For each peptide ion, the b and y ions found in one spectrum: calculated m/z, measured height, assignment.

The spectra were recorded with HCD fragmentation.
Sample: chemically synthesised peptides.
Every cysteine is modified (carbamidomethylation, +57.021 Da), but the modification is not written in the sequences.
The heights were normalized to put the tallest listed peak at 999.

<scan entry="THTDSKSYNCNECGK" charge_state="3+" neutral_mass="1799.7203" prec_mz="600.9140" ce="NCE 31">
<x>147.113 204.134 239.114 340.162 364.165 455.188 493.208 607.250 630.261 673.777 719.289 731.290 767.281 781.814 881.324 1044.387 1131.419</x>
<ab>40 130 719 70 120 30 30 90 40 320 30 180 170 999 200 110 180</ab>
<ann>"y1" "y2" "b2" "b3" "y3" "b4" "y4" "y5" "y10²⁺" "y11²⁺" "b12²⁺" "y12²⁺" "y6" "y13²⁺" "y7" "y8" "y9"</ann>
</scan>

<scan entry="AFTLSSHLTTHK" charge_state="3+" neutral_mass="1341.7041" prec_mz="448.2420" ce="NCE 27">
<x>147.113 219.113 284.172 320.160 368.709 385.219 412.225 455.741 486.267 512.283 562.807 598.807 599.351 636.341 736.410 823.442 910.474 1023.558</x>
<ab>70 200 40 40 50 30 50 300 90 270 999 10 80 110 50 70 190 10</ab>
<ann>"y1" "b2" "y2" "b3" "y6²⁺" "y3" "y7²⁺" "y8²⁺" "y4" "y9²⁺" "y10²⁺" "b11²⁺" "y5" "y11²⁺" "y6" "y7" "y8" "y9"</ann>
</scan>

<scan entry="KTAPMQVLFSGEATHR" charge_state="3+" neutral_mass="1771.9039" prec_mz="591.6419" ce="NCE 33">
<x>175.119 207.116 230.150 242.635 301.187 307.156 312.178 329.173 335.667 378.707 379.183 398.240 413.226 435.249 452.717 484.263 509.259 529.280 552.299 613.305 657.339 670.327 736.869 756.407 757.359 772.388 869.491 904.427 1016.560 1017.511 1116.580 1244.638</x>
<ab>955 73 59 29 59 15 88 338 88 147 132 118 162 59 147 352 59 250 29 176 587 631 73 617 999 44 235 823 29 235 59 29</ab>
<ann>"y1" "y3²⁺" "b2" "y4²⁺" "b3" "y5²⁺" "y2" "b6²⁺" "y6²⁺" "b7²⁺" "y7²⁺" "b4" "y3" "b8²⁺" "y8²⁺" "y4" "y9²⁺" "b5" "b10²⁺" "y5" "b6" "y6" "y13²⁺" "b7" "y7" "y14²⁺" "b8" "y8" "b9" "y9" "y10" "y11"</ann>
</scan>

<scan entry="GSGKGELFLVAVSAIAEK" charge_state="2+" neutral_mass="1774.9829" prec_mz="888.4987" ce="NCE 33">
<x>145.061 147.113 276.155 330.177 347.193 387.199 445.243 460.277 494.777 516.241 530.295 531.314 618.346 623.346 629.325 717.414 776.394 787.961 788.451 816.472 887.520 889.478 988.546 1000.604 1059.583 1147.672 1158.652 1260.756 1316.721 1389.799 1429.805 1446.820</x>
<ab>60 400 290 240 959 290 120 350 260 480 270 350 789 60 539 330 440 80 999 100 869 889 340 649 320 739 140 350 100 120 80 490</ab>
<ann>"b2" "y1" "y2" "b4" "y3" "b5" "b9²⁺" "y4" "b10²⁺" "b6" "b11²⁺" "y5" "y6" "b13²⁺" "b7" "y7" "b8" "y15²⁺" "y8" "y16²⁺" "y9" "b9" "b10" "y10" "b11" "y11" "b12" "y12" "b14" "y13" "b15" "y14"</ann>
</scan>

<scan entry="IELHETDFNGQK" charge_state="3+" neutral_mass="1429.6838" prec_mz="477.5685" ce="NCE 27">
<x>147.113 243.134 247.142 275.171 297.156 311.663 332.193 362.187 419.701 446.236 493.277 538.244 550.256 578.767 593.304 594.786 622.320 642.796 659.307 708.331 809.379 838.394 938.421 985.463 1075.480</x>
<ab>60 180 20 10 30 40 100 50 60 150 40 460 10 20 140 599 20 20 999 100 150 100 190 20 20</ab>
<ann>"y1" "b2" "b4²⁺" "y2" "y5²⁺" "b5²⁺" "y3" "b6²⁺" "b7²⁺" "y4" "b4" "y9²⁺" "b9²⁺" "b10²⁺" "y5" "y10²⁺" "b5" "b11²⁺" "y11²⁺" "y6" "y7" "b7" "y8" "b8" "y9"</ann>
</scan>

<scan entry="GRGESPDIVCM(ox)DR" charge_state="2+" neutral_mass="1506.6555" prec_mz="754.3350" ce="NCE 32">
<x>175.119 214.130 400.194 487.226 511.226 597.212 696.280 699.306 809.364 812.390 911.458 1021.444 1071.489 1108.476 1294.540 1333.551</x>
<ab>809 170 250 160 90 70 110 999 400 200 270 170 120 160 140 190</ab>
<ann>"y1" "b2" "b4" "b5" "y8²⁺" "y4" "y5" "b7" "y6" "b8" "b9" "y8" "b10" "y9" "y11" "b12"</ann>
</scan>

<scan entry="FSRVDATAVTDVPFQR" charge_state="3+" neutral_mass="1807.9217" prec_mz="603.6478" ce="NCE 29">
<x>175.119 274.153 303.178 323.687 389.198 391.209 424.717 450.246 474.251 490.277 524.775 547.299 582.288 605.304 646.367 676.341 761.394 777.389 848.426 862.442 947.495 961.510 1032.547 1048.542 1163.569 1262.638</x>
<ab>60 160 20 20 30 10 100 60 60 20 80 999 60 50 280 50 290 110 619 430 170 70 10 10 170 40</ab>
<ann>"y1" "y4²⁺" "y2" "y5²⁺" "b7²⁺" "b3" "b8²⁺" "y3" "b9²⁺" "b4" "b10²⁺" "y4" "b11²⁺" "b5" "y5" "b6" "y6" "b7" "b8" "y7" "b9" "y8" "y9" "b10" "b11" "b12"</ann>
</scan>

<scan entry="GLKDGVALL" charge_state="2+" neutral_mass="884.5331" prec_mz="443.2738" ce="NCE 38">
<x>132.102 171.113 245.186 299.208 414.235 471.256 570.325 641.362 715.435 754.446</x>
<ab>999 80 280 70 260 569 250 340 30 30</ab>
<ann>"y1" "b2" "y2" "b3" "b4" "b5" "b6" "b7" "y7" "b8"</ann>
</scan>

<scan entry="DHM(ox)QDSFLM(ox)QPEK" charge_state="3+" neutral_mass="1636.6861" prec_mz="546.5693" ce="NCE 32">
<x>147.113 253.093 264.597 276.155 322.111 324.655 365.627 373.208 381.197 400.129 439.161 454.731 501.267 528.187 643.214 648.302 730.246 761.386 877.315 908.455 990.399 995.487</x>
<ab>200 220 10 70 90 40 180 999 130 200 10 40 150 210 300 989 450 859 270 250 90 80</ab>
<ann>"y1" "b2" "b4²⁺" "y2" "b5²⁺" "y5²⁺" "b6²⁺" "y3" "y6²⁺" "b3" "b7²⁺" "y7²⁺" "y4" "b4" "b5" "y5" "b6" "y6" "b7" "y7" "b8" "y8"</ann>
</scan>

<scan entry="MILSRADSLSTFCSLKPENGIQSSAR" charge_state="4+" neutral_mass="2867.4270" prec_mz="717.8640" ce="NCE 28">
<x>175.119 245.132 274.643 333.188 358.216 420.220 494.268 529.765 548.279 593.812 650.354 661.363 693.870 718.384 736.698 773.886 774.392 787.413 832.427 837.747 847.420 874.445 875.441 897.944 913.136 941.460 987.529 1041.518 1058.522 1074.561 1104.543 1175.609 1186.617 1322.677 1482.708</x>
<ab>40 90 10 20 10 90 10 40 240 30 20 20 70 999 20 180 170 30 50 30 100 70 260 50 30 70 80 30 220 40 30 50 20 20 10</ab>
<ann>"y1" "b2" "y5²⁺" "y3" "b3" "y4" "b9²⁺" "y10²⁺" "y5" "y11²⁺" "y12²⁺" "y6" "y13²⁺" "y7" "b20³⁺" "y14²⁺" "b21³⁺" "b7" "y8" "y23³⁺" "y15²⁺" "b8" "y24³⁺" "y16²⁺" "y25³⁺" "y17²⁺" "b9" "y19²⁺" "y10" "b10" "b20²⁺" "b11" "y11" "b12" "b13"</ann>
</scan>